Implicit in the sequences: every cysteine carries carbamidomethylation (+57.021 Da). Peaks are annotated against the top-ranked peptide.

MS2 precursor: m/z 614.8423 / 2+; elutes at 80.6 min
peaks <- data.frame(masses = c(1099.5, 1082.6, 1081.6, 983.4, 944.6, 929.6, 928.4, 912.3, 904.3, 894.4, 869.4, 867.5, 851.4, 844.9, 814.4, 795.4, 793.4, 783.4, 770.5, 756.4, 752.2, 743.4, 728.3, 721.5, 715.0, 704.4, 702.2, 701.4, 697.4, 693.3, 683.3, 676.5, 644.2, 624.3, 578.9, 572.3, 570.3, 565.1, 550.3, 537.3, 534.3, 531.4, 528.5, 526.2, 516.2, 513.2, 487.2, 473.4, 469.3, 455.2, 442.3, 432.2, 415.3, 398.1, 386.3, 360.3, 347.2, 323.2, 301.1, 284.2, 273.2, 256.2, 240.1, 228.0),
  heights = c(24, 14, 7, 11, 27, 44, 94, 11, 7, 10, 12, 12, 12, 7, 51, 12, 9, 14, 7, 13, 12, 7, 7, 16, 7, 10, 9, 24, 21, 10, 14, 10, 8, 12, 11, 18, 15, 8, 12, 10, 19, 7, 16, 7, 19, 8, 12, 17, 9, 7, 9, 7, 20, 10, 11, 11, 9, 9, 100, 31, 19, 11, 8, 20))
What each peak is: 360.3 is y3 +NVK, 473.4 is y4 +L, 572.3 is y5 +V, 701.4 is y6 +E, 814.4 is y7 +I, 928.4 is y8 +N, 301.1 is b2 +YH, 415.3 is b3 +N, 528.5 is b4 +I, 756.4 is b6 +EV, 869.4 is b7 +L, 983.4 is b8 +N, 1082.6 is b9 +V, 455.2 is y4-H2O, 398.1 is b3-NH3, 851.4 is b7-H2O, 273.2 is a2, 728.3 is a6, 702.2 is y6 13C, 929.6 is y8 13C
Candidate sequences: {"YHNIEVLNVK": "99%"}
Calculated monoisotopic mass: 1227.6612 Da | Intensity explained: 49% | Observed mass: 1227.670 Da

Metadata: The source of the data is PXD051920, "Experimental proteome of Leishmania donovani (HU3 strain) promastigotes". Sample origin: Leishmania donovani. Mid-log promastigotes lysed in SDS/urea buffer; S-Trap trypsin digestion or short-run SDS-PAGE in-gel digestion with trypsin or chymotrypsin; C18 desalting; nanoLC (180 min gradient, C18) on LTQ-Orbitrap Velos Pro, top-20 DDA with dynamic exclusion. Sample conditions: strain: HU3; material: promastigote cells; time: mid-logarithmic growth phase; medium: RPMI with 10% fetal bovine serum and hemin. Cleavage enzyme: trypsin. Acquisition was done on LTQ Orbitrap Velos. Fragment m/z values are accurate only to about 0.5.